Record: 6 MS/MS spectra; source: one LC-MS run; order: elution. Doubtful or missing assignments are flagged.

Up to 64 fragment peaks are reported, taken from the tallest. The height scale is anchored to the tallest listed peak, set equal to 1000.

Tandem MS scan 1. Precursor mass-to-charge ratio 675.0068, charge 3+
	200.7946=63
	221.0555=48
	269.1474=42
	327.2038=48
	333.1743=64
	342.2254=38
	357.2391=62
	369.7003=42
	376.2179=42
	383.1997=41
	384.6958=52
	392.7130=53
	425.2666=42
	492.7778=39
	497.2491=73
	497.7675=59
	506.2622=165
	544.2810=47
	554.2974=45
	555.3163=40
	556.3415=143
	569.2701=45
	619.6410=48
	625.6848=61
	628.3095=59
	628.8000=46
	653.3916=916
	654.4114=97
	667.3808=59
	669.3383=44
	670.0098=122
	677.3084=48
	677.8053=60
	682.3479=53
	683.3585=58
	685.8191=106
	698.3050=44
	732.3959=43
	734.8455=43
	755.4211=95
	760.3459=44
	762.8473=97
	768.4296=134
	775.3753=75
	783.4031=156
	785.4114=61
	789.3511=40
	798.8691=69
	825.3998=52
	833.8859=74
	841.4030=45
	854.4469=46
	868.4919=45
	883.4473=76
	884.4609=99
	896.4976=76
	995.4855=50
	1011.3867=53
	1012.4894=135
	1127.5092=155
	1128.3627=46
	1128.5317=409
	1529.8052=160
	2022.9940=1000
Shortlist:
  [Carbamidomethyl]-RKPDQTLDEDDPGAAPLK, probability 40%
  RK[Carbamidomethyl]PDQTLDEDDPGAAPLK, probability 15%
  RKPD[Carbamidomethyl]QTLDEDDPGAAPLK, probability 5%
The peaks do not settle the modification site.
Explained peaks for the leading candidate:
* 269.1474 = b4-NH3^2
* 327.2038 = y7^2
* 333.1743 = b5-NH3^2
* 342.2254 = b2
* 383.1997 = b6-H2O^2
* 506.2622 = b8^2
* 554.2974 = b4
* 556.3415 = y6
* 628.3095 = b10^2
* 653.3916 = y7
* 669.3383 = p-NH3^3
* 677.3084 = b11-NH3^2
* 677.8053 = b11-NH3^2 isotope
* 685.8191 = b11^2
* 762.8473 = b13^2
* 768.4296 = y8
* 783.4031 = b6
* 789.3511 = b14-H2O^2
* 833.8859 = b15^2
* 841.4030 = y16^2
* 868.4919 = a7
* 883.4473 = y9
* 896.4976 = b7
* 995.4855 = y10-NH3
* 1012.4894 = y10
* 1127.5092 = y11
* 2022.9940 = p

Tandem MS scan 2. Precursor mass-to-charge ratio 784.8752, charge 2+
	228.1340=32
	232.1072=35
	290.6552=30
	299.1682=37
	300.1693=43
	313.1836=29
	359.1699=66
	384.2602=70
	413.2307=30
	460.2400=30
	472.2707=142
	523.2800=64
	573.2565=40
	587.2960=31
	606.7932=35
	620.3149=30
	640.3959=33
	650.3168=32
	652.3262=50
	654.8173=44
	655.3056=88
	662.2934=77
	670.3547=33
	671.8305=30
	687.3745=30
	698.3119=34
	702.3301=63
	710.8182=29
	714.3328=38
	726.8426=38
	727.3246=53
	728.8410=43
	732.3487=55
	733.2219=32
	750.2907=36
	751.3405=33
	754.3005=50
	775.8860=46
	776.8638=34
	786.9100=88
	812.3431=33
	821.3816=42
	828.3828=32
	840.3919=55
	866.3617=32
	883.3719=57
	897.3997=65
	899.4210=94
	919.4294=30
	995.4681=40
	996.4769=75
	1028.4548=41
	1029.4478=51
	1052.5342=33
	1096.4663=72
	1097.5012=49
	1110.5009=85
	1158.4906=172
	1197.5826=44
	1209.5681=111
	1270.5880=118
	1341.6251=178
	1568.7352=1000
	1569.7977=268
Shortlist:
  VQALEEANNDLE[Dehydrated]NK, probability 45%
  VQALEEANND[Dehydrated]LENK, probability 30%
The peaks do not settle the modification site.
Explained peaks for the leading candidate:
* 228.1340 = b2
* 299.1682 = b3
* 652.3262 = b6-H2O
* 714.3328 = y6
* 828.3828 = y7
* 899.4210 = y8
* 1028.4548 = y9
* 1197.5826 = b11
* 1270.5880 = y11
* 1341.6251 = y12

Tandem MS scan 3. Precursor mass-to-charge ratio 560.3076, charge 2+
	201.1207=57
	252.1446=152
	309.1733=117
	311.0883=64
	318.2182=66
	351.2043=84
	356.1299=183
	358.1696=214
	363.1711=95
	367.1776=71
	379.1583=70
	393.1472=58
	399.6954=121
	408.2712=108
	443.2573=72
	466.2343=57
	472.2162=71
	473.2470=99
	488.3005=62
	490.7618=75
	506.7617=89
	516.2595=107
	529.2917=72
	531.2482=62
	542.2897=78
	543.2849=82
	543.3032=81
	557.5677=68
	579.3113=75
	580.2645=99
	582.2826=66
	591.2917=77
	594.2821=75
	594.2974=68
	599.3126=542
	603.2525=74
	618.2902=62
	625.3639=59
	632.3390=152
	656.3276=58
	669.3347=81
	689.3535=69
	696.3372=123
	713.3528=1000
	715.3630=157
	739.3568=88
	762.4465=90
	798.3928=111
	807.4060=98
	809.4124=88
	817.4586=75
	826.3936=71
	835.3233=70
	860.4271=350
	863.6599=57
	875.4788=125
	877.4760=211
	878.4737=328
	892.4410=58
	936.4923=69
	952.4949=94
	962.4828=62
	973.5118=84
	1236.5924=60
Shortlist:
  NGSLVANGFLK, probability 40%
Explained peaks:
* 542.2897 = b6
* 632.3390 = y6-NH3
* 656.3276 = b7
* 696.3372 = b8-NH3
* 713.3528 = b8
* 860.4271 = b9
* 973.5118 = b10

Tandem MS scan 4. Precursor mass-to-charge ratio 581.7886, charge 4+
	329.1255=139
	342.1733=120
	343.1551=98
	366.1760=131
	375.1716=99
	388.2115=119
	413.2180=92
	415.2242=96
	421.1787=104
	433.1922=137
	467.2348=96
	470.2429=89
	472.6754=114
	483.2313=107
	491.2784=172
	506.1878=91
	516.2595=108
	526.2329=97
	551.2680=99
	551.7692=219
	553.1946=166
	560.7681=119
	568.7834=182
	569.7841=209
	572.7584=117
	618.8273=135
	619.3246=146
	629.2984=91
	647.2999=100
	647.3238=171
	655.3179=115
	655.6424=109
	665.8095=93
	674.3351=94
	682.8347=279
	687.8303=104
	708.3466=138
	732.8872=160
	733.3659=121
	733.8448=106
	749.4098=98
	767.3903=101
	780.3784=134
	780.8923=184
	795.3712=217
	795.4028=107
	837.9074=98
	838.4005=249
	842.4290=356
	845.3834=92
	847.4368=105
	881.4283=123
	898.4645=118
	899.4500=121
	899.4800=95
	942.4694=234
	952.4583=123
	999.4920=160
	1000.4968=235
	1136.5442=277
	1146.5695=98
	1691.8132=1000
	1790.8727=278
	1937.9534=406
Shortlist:
  ISWFVNNVEVHTAQTQTH[Carbamidomethyl]R, probability 25%
  ISWFVNNVEVH[Carbamidomethyl]TAQTQTHR, probability 10%
The peaks do not settle the modification site.
Explained peaks for the leading candidate:
* 366.1760 = int EVH
* 470.2429 = y3
* 516.2595 = b4-H2O
* 568.7834 = y9^2
* 674.3351 = y11-NH3^2
* 682.8347 = y11^2
* 780.3784 = y13-H2O^2
* 780.8923 = y13-NH3^2
* 837.9074 = y14-NH3^2
* 881.4283 = y7-NH3
* 898.4645 = y7
* 942.4694 = b8-H2O
* 999.4920 = y8
* 1136.5442 = y9
* 1691.8132 = y14
* 1790.8727 = y15
* 1937.9534 = y16

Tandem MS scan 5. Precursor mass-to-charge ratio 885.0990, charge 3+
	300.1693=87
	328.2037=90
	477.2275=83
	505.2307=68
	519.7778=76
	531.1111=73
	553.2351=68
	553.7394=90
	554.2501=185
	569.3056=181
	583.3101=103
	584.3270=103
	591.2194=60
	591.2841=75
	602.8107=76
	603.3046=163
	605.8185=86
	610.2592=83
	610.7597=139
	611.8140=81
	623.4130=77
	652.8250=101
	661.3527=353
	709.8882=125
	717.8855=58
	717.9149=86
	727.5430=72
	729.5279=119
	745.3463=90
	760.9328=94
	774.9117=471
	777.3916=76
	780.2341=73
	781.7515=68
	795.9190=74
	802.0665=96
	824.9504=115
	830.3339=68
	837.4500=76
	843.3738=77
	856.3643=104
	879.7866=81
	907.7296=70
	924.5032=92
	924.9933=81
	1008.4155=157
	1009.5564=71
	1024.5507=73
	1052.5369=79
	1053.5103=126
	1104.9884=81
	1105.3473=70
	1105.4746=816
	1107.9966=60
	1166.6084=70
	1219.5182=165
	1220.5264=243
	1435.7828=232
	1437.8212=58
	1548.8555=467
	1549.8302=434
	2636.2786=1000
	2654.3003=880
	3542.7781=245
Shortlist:
  QRPGQGLEWIGVINPGSGGT[Dehydrated]NYNEK, probability 15%
  QRPGQGLEWIGVINPGS[Dehydrated]GGTNYNEK, probability 10%
  QRPGQGLEWIGVINPGSGGTNYNE[Dehydrated]K, probability 10%
The peaks do not settle the modification site.
Explained peaks for the leading candidate:
* 553.2351 = y11^2
* 553.7394 = y11^2 isotope
* 583.3101 = b10^2
* 602.8107 = b11-H2O^2
* 603.3046 = b11-NH3^2
* 610.2592 = y12^2
* 611.8140 = b11^2
* 652.8250 = b12-NH3^2
* 661.3527 = b12^2
* 717.8855 = b13^2
* 774.9117 = b14^2
* 1008.4155 = y10
* 1052.5369 = b9
* 1105.4746 = y11
* 1219.5182 = y12
* 1220.5264 = y12 isotope
* 1548.8555 = b14

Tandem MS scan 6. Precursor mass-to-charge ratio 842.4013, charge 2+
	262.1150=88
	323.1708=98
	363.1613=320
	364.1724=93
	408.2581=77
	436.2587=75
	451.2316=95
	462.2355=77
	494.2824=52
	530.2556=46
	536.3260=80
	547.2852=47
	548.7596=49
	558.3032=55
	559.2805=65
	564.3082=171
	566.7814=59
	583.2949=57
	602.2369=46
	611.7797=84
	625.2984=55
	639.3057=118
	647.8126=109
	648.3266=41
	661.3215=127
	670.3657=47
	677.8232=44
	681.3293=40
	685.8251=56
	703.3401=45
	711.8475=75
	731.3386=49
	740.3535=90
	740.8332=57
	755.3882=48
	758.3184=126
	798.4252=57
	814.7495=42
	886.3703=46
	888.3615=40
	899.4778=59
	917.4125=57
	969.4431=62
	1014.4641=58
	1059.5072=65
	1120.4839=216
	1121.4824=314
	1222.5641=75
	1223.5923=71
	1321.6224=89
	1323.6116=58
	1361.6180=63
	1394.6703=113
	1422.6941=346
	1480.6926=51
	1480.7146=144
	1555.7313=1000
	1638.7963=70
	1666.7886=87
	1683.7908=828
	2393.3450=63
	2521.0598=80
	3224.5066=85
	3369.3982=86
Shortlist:
  AGPPQIPHTC[Carbamidomethyl]YVTGW, probability 99%
Explained peaks:
* 262.1150 = y2
* 323.1708 = b4
* 363.1613 = y3
* 451.2316 = b5
* 462.2355 = y4
* 530.2556 = b10^2
* 547.2852 = b6-NH3
* 564.3082 = b6
* 611.7797 = b11^2
* 625.2984 = y5
* 661.3215 = b12^2
* 670.3657 = int PPQIPH
* 681.3293 = y11^2
* 703.3401 = b13-NH3^2
* 711.8475 = b13^2
* 731.3386 = b14-H2O^2
* 740.3535 = b14^2
* 798.4252 = b8
* 886.3703 = y7
* 899.4778 = b9
* 1059.5072 = b10
* 1120.4839 = y9
* 1222.5641 = b11
* 1321.6224 = b12
* 1361.6180 = y11
* 1422.6941 = b13
* 1555.7313 = y13
* 1683.7908 = p

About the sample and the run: Biological source: Mus musculus. Sperm lysed in 6 M urea, methanol-chloroform precipitation, Rapigest, DTT reduction, iodoacetamide alkylation, in-solution trypsin digestion, C18 tip cleanup; nanoLC C18 18-min gradient on timsTOF Pro, positive mode. Conditions of this sample: material: sperm; genotype: Lrrc23 knockout; extract: urea lysate, trypsin digest. Proteolysis: trypsin. Acquired on timsTOF Pro.